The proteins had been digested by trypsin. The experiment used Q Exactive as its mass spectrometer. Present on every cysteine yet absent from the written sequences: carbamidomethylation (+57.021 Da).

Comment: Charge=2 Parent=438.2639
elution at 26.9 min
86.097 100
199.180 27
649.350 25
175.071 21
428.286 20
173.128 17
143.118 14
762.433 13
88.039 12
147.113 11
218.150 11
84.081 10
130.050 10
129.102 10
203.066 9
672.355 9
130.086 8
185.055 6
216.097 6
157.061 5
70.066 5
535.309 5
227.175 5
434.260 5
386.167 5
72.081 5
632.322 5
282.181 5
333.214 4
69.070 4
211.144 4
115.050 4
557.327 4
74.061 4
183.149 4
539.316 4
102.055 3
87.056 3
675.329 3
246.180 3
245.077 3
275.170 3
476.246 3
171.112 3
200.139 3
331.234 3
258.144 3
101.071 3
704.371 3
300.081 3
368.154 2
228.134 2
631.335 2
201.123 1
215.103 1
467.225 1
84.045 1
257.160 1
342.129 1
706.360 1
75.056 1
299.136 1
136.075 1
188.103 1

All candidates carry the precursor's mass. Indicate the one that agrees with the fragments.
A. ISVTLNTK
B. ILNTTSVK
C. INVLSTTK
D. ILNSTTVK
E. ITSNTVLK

B. Count the b and y ions that match: 3 for A, 8 for B, 4 for C, 6 for D and 2 for E.

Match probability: 0.99
Peak identities:
72.081  imm V
74.061  imm T
84.081  imm K-NH3
86.097  imm L/I
87.056  imm N
129.102  y(1)-H2O
130.086  y(1)-NH3
147.113  y(1)
188.103  int(NT-CO)
199.180  a(2)
200.139  int(LN-CO)
216.097  int(NT)
227.175  b(2)
228.134  int(LN)
246.180  y(2)
333.214  y(3)
434.260  y(4)
535.309  y(5)
631.335  y(6)-H2O
632.322  y(6)-NH3
649.350  y(6)
762.433  y(7)
Probably mixed in: DSDEPLAK, charge 2, m/z 437.71; its peaks: b(2) 203.066, y(2) 218.150, y(3) 331.234, y(4) 428.286, y(5) 557.327, y(6) 672.355